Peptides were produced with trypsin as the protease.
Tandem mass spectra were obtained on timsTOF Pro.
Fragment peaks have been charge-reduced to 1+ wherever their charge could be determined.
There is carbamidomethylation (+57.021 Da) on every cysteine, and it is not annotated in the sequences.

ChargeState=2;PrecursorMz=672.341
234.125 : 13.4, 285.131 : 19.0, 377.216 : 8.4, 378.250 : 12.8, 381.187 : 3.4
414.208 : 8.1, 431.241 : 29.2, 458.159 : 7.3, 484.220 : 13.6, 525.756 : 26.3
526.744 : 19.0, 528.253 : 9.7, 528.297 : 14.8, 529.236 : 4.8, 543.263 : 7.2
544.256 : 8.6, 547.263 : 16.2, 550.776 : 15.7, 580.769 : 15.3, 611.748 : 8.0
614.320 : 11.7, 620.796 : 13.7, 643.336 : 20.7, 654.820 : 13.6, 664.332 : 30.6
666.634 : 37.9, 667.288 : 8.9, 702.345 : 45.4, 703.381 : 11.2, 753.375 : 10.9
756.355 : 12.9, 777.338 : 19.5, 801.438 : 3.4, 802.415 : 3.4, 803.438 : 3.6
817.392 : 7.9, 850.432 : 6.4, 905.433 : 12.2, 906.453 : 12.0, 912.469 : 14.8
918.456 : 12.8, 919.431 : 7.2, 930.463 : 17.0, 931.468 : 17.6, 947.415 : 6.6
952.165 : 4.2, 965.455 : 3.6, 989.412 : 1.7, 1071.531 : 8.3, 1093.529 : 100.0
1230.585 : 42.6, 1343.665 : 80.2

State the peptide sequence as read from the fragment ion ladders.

The precursor at m/z 672.341, charge 2+, has a neutral mass of 1342.667 Da.

Reading the y ions from the C-terminus, with water plus a proton (19.018) as the start:
y(n) 431.241: +412.223 = a gap (residues unknown)
y(n) 528.297: +97.056 = P
y(n) 702.345: +174.048 = a gap consistent with S + S
y(n) 930.463: +228.118 = a gap that fits D + L/I, or E + V (order open)
y(n) 1093.529: +163.066 = Y
y(n) 1230.585: +137.056 = H
The whole peptide (MH+) lies 113.09 above the last y ion, matching L/I

We read the b series from the N-terminus, starting from a proton (1.007):
b(n) 414.208: +413.201 = a gap (residues unknown)
b(n) 543.263: +129.055 = E

Between the cleavages of b 543.263 and y 702.345, by the precursor mass: 99.07 = V

Reading, N- to C-terminus: LHYEV[174.048]P[412.223] (unresolved stretches are given as masses). Read L as L or I.

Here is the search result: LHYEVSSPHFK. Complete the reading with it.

- SS: calculated 174.064, observed 174.048
- HFK: calculated 412.222, observed 412.223
Peptide mass: 1342.667 Da (calculated).

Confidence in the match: secure
Fragment matches:
431.241	y3+
528.297	y4+
702.345	y6+
801.438	y7+
930.463	y8+
1093.529	y9+
547.263	y9++
1230.585	y10+
414.208	b3+
543.263	b4+
525.756	b9++
912.469	y8-H2O+
1343.665	p+
529.236	internal-HYEV
931.468	y8+ 13C